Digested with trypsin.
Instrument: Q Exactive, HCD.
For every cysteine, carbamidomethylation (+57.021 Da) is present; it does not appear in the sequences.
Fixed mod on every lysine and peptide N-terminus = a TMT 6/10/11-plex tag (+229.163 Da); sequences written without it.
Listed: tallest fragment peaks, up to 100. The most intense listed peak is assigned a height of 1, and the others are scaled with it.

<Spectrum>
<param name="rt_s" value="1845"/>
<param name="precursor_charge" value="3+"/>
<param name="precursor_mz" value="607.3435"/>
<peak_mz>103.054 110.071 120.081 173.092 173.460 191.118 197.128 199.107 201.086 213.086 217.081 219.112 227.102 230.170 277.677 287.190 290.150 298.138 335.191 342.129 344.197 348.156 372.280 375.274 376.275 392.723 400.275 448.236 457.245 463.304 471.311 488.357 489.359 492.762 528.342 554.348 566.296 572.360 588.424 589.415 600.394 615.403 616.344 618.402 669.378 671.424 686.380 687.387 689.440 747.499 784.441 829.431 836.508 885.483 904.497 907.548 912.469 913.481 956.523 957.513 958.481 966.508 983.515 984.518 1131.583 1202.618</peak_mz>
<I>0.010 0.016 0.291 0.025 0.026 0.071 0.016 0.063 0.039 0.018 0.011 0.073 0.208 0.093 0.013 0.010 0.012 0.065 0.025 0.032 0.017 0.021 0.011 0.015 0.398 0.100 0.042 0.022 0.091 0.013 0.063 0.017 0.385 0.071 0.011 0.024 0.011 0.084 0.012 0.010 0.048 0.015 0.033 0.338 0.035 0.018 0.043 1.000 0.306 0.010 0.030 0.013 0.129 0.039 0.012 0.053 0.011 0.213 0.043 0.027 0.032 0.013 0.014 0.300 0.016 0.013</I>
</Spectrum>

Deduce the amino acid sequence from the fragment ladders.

Neutral mass 1819.009 Da (precursor m/z 607.3435, 3+).

Reading the y ions from the C-terminus, with water plus a proton (19.018) as the start:
y1 376.275: +357.257 = K(+229.16)
y2 489.359: +113.084 = L/I
y3 618.402: +129.043 = E
y4 689.440: +71.038 = A
y5 836.508: +147.068 = F
y6 907.548: +71.040 = A
Delta (MH+ - last y): 912.47 = unidentified residues

Reading from the N-terminal end, the b series starts at a proton (1.007):
b1 287.190: +286.183 = G with the terminal +229.16
b2 400.275: +113.085 = L/I
b3 471.311: +71.036 = A
b4 572.360: +101.049 = T
b5 687.387: +115.027 = D
b6 784.441: +97.054 = P
b7 913.481: +129.040 = E
b8 984.518: +71.037 = A
b9 1131.583: +147.065 = F
b10 1202.618: +71.035 = A
From the final b ion to the whole peptide (MH+ minus water): 599.39 = unidentified residues

Match: GLATDPEAFAELK, calculated mass 1819.013 Da. The ladders do not distinguish L from I.

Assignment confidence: almost certain, 99%
Assignments: 376.275 y1, 489.359 y2, 618.402 y3, 689.440 y4, 836.508 y5, 907.548 y6, 287.190 b1, 400.275 b2, 471.311 b3, 572.360 b4, 687.387 b5, 784.441 b6, 913.481 b7, 984.518 b8, 1131.583 b9, 1202.618 b10, 600.394 y3-H2O, 671.424 y4-H2O, 554.348 b4-H2O, 669.378 b5-H2O, 966.508 b8-H2O, 372.280 a2, 885.483 a7, 956.523 a8, 173.092 int AT, 191.118 int AF-CO, 199.107 int PE-CO, 201.086 int EA, 213.086 int DP, 217.081 int TD, 219.112 int AF, 227.102 int PE, 290.150 int AFA, 298.138 int PEA, 342.129 int DPE, 348.156 int EAF, 120.081 imm F, 230.170 intact tag